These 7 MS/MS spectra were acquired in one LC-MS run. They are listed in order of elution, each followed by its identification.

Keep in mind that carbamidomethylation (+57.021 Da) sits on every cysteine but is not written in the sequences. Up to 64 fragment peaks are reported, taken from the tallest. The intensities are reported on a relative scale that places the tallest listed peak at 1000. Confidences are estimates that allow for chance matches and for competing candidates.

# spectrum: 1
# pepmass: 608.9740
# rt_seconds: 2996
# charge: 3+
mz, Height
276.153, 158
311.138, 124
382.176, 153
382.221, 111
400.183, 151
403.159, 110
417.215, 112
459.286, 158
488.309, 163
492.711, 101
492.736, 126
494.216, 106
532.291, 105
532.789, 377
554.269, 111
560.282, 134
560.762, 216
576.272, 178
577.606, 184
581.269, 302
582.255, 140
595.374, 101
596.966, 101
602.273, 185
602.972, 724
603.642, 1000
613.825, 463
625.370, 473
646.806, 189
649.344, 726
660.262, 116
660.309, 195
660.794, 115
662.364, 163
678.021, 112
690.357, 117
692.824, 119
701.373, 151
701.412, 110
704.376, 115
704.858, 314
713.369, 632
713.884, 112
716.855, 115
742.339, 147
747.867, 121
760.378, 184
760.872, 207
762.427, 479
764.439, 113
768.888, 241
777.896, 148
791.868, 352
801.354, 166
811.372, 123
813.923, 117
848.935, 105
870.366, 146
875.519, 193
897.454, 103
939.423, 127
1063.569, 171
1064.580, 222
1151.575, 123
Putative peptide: QAAEQAYGMLHHLVEK (almost certain)
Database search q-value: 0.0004
Order taken from the database: G8-M9, L13-V14, E15-K16
Fragment ions:
ion	m/z
y2	276.153
y4	488.309
y5	625.370
y6	762.427
y7	875.519
y9	1063.569
y9++	532.291
y10++	613.825
y11++	649.344
y12++	713.369
y13++	777.896
y15++	848.935
b4	400.183
y12-H2O++	704.376
y12-NH3++	704.858
y13-H2O++	768.888
b4-H2O	382.176
b6-H2O	581.269
b6-NH3	582.255
b8-H2O	801.354
b12-H2O++	660.309
b12-NH3++	660.794
b13-H2O++	716.855
prec-H2O+++	602.972
y9 13C	1064.580

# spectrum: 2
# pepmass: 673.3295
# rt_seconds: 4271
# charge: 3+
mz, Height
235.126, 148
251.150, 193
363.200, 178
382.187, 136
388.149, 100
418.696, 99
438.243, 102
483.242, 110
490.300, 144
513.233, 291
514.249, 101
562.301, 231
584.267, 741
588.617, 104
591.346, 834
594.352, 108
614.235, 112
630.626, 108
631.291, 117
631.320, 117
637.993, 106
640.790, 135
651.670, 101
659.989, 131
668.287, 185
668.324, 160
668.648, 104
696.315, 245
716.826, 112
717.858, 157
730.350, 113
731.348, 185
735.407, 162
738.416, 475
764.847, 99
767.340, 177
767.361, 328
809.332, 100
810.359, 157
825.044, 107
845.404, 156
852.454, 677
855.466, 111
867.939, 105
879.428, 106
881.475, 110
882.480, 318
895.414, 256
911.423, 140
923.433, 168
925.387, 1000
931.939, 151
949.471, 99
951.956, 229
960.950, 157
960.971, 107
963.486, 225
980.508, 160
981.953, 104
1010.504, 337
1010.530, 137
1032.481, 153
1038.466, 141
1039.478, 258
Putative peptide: LHMMAPEDLQNFTTLTR (almost certain)
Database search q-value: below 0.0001
Order taken from the database: L1-H2, P6-E7, T14-R17
Fragment ions:
ion	m/z
y4	490.300
y5	591.346
y6	738.416
y7	852.454
y8	980.508
y12++	717.858
b2	251.150
b3	382.187
b4	513.233
b5	584.267
b7	810.359
b8	925.387
b9	1038.466
b11++	640.790
b13++	764.847
y8-NH3	963.486

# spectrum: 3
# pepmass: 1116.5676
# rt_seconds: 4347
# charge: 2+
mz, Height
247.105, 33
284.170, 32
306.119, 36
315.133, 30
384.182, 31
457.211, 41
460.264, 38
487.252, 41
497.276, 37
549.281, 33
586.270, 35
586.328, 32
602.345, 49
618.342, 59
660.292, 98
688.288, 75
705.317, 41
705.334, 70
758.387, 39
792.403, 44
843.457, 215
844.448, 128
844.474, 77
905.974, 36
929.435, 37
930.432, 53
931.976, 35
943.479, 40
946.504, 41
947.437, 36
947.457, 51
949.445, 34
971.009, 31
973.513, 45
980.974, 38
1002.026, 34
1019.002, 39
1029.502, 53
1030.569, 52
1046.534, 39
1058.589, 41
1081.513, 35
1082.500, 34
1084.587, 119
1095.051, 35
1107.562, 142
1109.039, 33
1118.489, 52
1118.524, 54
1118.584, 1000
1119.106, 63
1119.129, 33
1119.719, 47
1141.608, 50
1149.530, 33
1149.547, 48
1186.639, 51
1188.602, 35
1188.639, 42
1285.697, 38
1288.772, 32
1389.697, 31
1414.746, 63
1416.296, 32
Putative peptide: QYLNGELEVELTPQGTLAEK (highly likely)
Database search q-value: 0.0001
Order taken from the database: Q1-Y2, L3-E6, E10-T12, P13-Q14, G15-K20
Fragment ions:
ion	m/z
y6	618.342
y8	843.457
y11	1186.639
y12	1285.697
y13	1414.746
y18++	971.009
b6	705.317
b8	947.437
b9	1046.534
b12	1389.697
y17-NH3++	905.974
b6-NH3	688.288
b8-H2O	929.435
b8-NH3	930.432
b9-NH3	1029.502
prec-H2O++	1107.562

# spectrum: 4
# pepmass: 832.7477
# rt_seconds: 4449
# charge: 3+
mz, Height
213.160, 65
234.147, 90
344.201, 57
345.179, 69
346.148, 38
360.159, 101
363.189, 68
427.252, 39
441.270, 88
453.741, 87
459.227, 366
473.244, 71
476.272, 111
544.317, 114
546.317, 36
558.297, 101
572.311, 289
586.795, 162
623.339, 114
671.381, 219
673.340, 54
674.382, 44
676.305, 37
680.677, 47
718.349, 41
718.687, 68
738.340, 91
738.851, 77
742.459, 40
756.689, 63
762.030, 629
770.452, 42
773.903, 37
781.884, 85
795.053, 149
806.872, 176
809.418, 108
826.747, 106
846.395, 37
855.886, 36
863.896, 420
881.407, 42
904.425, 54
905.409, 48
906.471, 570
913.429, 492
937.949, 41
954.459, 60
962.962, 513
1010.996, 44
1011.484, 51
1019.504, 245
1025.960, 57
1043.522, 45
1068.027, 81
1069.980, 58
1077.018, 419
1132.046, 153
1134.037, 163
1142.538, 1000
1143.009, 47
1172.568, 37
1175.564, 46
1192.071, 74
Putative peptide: LVMDLVVNHTSDEHPWFIESK (almost certain)
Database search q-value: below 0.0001
Order taken from the database: T10-D12
Fragment ions:
ion	m/z
y2	234.147
y3	363.189
y4	476.272
y5	623.339
y6	809.418
y7	906.471
y7++	453.741
y8	1043.522
y9	1172.568
y9++	586.795
y12++	738.340
y13++	806.872
y14++	863.896
y15++	913.429
y16++	962.962
y17++	1019.504
y18++	1077.018
y19++	1142.538
y19+++	762.030
y20++	1192.071
y20+++	795.053
b2	213.160
b3	344.201
b4	459.227
b5	572.311
b6	671.381
b7	770.452
b19++	1132.046
b20++	1175.564
y3-H2O	345.179
y15-H2O++	904.425
b13-H2O++	718.349
a5	544.317
prec-H2O+++	826.747
int. MDL	360.159
int. DLVV	427.252

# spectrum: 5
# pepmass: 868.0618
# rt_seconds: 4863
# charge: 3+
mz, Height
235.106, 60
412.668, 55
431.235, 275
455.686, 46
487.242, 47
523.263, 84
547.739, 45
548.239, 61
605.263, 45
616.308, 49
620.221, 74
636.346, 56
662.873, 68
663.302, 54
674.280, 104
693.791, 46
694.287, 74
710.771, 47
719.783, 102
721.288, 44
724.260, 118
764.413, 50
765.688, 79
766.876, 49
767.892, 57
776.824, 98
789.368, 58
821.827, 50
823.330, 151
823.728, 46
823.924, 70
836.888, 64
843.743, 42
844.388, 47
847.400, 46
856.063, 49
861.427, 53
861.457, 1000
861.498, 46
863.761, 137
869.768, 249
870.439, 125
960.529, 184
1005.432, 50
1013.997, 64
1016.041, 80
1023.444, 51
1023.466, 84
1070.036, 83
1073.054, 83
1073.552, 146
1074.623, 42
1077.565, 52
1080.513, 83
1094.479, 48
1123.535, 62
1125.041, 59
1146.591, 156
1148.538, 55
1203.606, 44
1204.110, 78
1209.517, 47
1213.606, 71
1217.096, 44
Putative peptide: YCVGDEVSLADCCLVPQLYNAR (highly likely)
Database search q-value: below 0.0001
Order taken from the database: Y1-E6, S8-L9, C12-L14, Y19-R22
Fragment ions:
ion	m/z
y4	523.263
y5	636.346
y6	764.413
y7	861.457
y7++	431.235
y8	960.529
b6	724.260
b7	823.330
b9	1023.444
b10	1094.479
b11	1209.517
b9-H2O	1005.432
int. PQLYN	616.308

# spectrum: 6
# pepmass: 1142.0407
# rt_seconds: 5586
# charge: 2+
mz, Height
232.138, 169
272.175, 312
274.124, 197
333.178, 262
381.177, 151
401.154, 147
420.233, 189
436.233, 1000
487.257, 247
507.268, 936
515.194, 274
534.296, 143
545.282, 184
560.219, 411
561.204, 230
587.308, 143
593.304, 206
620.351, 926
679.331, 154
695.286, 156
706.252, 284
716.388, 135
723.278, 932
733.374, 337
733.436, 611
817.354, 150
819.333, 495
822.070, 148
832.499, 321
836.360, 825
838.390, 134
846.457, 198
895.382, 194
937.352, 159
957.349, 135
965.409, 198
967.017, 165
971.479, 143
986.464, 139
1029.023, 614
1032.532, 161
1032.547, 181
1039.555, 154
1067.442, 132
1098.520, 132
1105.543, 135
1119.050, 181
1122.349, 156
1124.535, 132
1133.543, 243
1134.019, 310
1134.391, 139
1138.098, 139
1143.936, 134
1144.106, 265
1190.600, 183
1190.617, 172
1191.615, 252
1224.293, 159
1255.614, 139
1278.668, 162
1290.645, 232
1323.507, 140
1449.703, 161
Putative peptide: (pyro)-QDPEQDKAAREWIEAVTGEK (highly likely)
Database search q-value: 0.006
Order taken from the database: Q1-D2, P3-A8, A9-E11, E14-T17, G18-K20
Fragment ions:
ion	m/z
y3	333.178
y7	733.374
y8	846.457
y9	1032.532
y18++	1029.023
b8	895.382
y6-NH3	587.308
y17-H2O++	971.479
prec-NH3++	1133.543
Looks chimeric with: DGCLNYIEENDEVLIAGFGR, 2+, precursor 1142.53. Ions: y4 436.233, y5 507.268, y6 620.351, b6 723.278, y7 733.436, b7 836.360, b8 965.409, y11 1190.617

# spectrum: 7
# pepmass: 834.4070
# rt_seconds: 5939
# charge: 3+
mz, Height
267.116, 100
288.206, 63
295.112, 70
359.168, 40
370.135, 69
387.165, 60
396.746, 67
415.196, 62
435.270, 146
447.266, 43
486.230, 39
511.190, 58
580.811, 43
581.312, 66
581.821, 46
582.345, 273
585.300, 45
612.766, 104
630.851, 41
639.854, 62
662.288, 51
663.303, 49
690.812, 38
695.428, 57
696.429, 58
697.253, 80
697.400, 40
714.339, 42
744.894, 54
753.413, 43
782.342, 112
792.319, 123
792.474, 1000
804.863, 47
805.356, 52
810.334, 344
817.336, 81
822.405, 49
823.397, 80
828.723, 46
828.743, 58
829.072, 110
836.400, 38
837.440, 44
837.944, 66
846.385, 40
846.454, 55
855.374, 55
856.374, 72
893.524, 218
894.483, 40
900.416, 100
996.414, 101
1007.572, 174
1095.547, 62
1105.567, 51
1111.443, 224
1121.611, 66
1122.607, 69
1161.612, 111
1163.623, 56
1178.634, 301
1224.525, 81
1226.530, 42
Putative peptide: MYTDEGIWDLVGNNTPIFFLR (almost certain)
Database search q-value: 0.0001
Order taken from the database: M1-Y2, T3-D4, E5-G6, L20-R21
Fragment ions:
ion	m/z
y2	288.206
y3	435.270
y4	582.345
y5	695.428
y6	792.474
y6++	396.746
y7	893.524
y7++	447.266
y8	1007.572
y9	1121.611
y10	1178.634
y13++	753.413
y14++	846.454
b2	295.112
b4	511.190
b6	697.253
b7	810.334
b8	996.414
b9	1111.443
b10	1224.525
y10-NH3	1161.612
y10-H2O++	580.811
y10-NH3++	581.312
y11-NH3++	630.851
y13-NH3++	744.894
y14-H2O++	837.440
y14-NH3++	837.944
y15-NH3++	894.483
y19-NH3++	1095.547
b7-H2O	792.319
a2	267.116
a7	782.342
prec-NH3+++	828.743
int. GNNT	387.165
int. IWD	415.196
prec-NH3+++ 13C	829.072
y9 13C	1122.607

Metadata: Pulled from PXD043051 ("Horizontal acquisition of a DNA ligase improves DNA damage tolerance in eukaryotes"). The sample derives from Adineta vaga. Sample details: material: whole animal soluble protein extract. Peptides were produced with trypsin as the protease. Mass spectrometer used: timsTOF Pro.